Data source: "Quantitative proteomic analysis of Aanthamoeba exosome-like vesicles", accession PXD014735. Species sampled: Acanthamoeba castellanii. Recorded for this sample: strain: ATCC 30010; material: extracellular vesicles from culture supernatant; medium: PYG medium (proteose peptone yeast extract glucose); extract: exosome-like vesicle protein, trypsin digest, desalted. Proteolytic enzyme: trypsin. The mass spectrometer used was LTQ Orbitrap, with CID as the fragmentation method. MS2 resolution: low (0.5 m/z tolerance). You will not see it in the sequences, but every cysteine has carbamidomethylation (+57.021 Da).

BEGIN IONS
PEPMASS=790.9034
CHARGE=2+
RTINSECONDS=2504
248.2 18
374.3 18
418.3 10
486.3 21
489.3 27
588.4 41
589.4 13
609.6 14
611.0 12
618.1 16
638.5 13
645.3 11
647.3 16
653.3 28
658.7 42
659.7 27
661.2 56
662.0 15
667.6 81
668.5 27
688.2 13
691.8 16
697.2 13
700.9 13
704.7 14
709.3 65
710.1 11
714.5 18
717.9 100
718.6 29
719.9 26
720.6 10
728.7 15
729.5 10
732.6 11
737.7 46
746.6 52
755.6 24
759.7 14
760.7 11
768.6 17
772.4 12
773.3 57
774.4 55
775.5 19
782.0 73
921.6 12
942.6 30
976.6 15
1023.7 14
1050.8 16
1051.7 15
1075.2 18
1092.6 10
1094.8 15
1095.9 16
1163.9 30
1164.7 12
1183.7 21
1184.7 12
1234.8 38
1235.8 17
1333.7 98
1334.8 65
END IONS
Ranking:
* GDINSAGAHLNLAVTGA | very strong
Calculated monoisotopic mass: 1579.7954 Da | Precursor error: -2.0 ppm | Matched intensity: 39% | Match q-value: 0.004 | Organism: Acanthamoeba castellanii | Specificity: one end was not made by the enzyme
Fragment ions: y3 (248.2); y5 (418.3); b13++ (618.1); y7 (645.3); b14++ (667.6); b15++ (717.9); b16++ (746.6); precursor-H2O++ (782.0); y11 (1023.7); b11 (1050.8); y12 (1094.8); b12 (1163.9); b12 iso1 (1164.7); b13 (1234.8); b13 iso1 (1235.8); b14 (1333.7); b14 iso1 (1334.8)